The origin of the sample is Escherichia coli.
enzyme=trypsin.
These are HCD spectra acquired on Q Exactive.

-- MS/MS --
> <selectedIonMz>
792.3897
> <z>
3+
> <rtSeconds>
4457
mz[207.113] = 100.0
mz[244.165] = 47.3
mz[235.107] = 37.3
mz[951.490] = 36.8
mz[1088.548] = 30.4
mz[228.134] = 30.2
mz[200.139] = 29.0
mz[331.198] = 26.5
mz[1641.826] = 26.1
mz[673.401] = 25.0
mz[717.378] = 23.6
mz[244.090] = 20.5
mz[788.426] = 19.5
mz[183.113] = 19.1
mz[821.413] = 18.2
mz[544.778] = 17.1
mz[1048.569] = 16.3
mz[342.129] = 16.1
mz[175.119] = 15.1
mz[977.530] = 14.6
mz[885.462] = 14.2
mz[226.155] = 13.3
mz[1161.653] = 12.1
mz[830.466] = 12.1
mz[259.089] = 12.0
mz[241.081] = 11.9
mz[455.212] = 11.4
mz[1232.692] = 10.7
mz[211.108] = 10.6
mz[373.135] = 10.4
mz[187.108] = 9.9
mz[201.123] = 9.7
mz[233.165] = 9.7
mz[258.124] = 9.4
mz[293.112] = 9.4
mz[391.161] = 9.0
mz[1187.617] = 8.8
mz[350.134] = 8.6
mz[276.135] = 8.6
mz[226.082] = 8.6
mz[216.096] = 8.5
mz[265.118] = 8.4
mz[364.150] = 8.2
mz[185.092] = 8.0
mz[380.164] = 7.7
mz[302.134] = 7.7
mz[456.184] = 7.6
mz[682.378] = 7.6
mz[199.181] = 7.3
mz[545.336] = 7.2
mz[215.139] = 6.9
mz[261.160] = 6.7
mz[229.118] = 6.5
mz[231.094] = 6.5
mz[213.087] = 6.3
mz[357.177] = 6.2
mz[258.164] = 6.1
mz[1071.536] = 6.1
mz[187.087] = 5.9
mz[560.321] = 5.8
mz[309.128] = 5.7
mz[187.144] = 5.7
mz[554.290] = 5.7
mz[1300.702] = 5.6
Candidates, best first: {"AYEEGWVGNHALAFIGDTLSPK": "fairly confident"}
Modifications: none; Molecular formula: C109H159N27O33; Monoisotopic mass: 2374.1594 Da; Precursor error: -5.1 ppm; Share of listed intensity explained: 36%; Protein match: Uncharacterized protein YidR (yidR, P31455); Residues: 216-237; Organism: Escherichia coli; Order not shown by the fragments: A1-Y2, E4-H10, G16-D17, T18-L19, P21-K22
Explained peaks:
* 207.113 = a2
* 226.155 = y2-H2O
* 235.107 = b2
* 244.165 = y2
* 309.128 = int(GNH)
* 331.198 = y3
* 364.150 = b3
* 545.336 = y5
* 717.378 = y7
* 830.466 = y8
* 977.530 = y9
* 1048.569 = y10
* 1161.653 = y11
* 1232.692 = y12
Probable second peptide in the scan: INEEFQDYAWVKPEDLVHYDLNVATR (4+), giving y1 175.119, b2 228.134, b3 357.177, y6 673.401, y7 788.426, y8 951.490, y9 1088.548, y10 1187.617, y11 1300.702, y14 1641.826